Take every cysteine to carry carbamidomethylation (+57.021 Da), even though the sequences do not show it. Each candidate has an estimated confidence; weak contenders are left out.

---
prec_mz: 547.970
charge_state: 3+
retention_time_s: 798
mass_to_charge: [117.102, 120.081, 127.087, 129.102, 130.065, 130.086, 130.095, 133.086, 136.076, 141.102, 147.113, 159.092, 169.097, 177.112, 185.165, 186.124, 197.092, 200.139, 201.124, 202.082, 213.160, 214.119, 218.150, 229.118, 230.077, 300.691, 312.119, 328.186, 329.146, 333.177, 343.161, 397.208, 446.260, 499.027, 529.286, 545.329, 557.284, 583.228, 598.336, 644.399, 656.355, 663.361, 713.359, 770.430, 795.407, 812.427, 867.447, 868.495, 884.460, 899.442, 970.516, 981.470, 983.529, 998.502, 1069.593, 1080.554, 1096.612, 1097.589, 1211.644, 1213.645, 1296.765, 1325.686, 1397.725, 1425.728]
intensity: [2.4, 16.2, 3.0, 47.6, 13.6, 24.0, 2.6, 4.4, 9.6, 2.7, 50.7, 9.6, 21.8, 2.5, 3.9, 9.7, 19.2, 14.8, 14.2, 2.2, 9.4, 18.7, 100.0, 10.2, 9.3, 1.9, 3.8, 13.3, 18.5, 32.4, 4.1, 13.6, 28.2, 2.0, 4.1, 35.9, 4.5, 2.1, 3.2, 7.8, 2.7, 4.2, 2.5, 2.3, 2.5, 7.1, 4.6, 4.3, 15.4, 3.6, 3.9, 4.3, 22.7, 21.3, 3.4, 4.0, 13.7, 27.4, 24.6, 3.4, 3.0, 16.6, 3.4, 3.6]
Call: VNDIVRDWVVLDAK (99%)
PTMs: none
Formula: C74H120N20O22
Monoisotopic mass: 1640.8886 Da
Matched intensity: 67%
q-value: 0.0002
From protein: Large ribosomal subunit protein uL13 (rplM, P56038)
Protein positions: 7-20
Protein's organism: Helicobacter pylori
Matched peaks: y1-H2O = 129.102 | y1-NH3 = 130.086 | y1 = 147.113 | Imm-W = 159.092 | internal IV-CO = 185.165 | a2 = 186.124 | b2-NH3 = 197.092 | y2-H2O = 200.139 | y2-NH3 = 201.124 | internal ND-CO = 202.082 | internal IV = 213.160 | b2 = 214.119 | y2 = 218.150 | internal DI = 229.118 | internal ND = 230.077 | b3-NH3 = 312.119 | internal DIV = 328.186 | b3 = 329.146 | y3 = 333.177 | internal NDI = 343.161 | y4 = 446.260 | y5 = 545.329 | internal VRDW = 557.284 | y6 = 644.399 | b7-NH3 = 795.407 | b7 = 812.427 | a8 = 970.516 | b8-NH3 = 981.470 | b8 = 998.502 | b9-NH3 = 1080.554

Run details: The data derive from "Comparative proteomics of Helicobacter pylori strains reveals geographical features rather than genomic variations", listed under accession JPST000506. Conditions of this sample: organism: Helicobacter pylori. Protease for the digest: trypsin.